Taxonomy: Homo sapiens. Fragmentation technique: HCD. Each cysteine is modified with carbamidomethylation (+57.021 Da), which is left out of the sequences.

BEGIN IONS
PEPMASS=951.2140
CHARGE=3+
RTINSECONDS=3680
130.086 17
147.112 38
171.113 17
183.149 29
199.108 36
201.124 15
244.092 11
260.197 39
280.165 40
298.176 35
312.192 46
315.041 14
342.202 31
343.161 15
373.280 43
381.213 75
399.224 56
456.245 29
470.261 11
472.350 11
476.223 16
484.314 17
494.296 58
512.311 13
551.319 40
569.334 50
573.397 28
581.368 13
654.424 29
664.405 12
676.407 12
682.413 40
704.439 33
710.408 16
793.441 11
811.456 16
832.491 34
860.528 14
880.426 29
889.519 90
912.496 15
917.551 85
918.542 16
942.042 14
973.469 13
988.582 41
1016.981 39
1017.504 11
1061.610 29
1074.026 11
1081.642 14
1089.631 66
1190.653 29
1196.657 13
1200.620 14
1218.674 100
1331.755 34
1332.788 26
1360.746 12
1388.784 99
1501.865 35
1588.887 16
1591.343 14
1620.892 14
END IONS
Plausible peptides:
1) (+42.01)-QDLLLLDVTPLSLGIETAGGVMTVLIK (50%)
Annotation: y1 147.112, y2 260.197, y3 373.280, y4 472.350, y5 573.397, y6 704.439, y8 860.528, y9 917.551, y10 988.582, y11 1089.631, y12 1218.674, y13 1331.755, y14 1388.784, y15 1501.865, y16 1588.887, y1-NH3 130.086, y19-NH3++ 942.042, internal VTP-H2O 280.165, internal VTP 298.176, internal TPL 312.192, internal DLL 342.202, internal TPLS 399.224, internal PLSLGI 581.368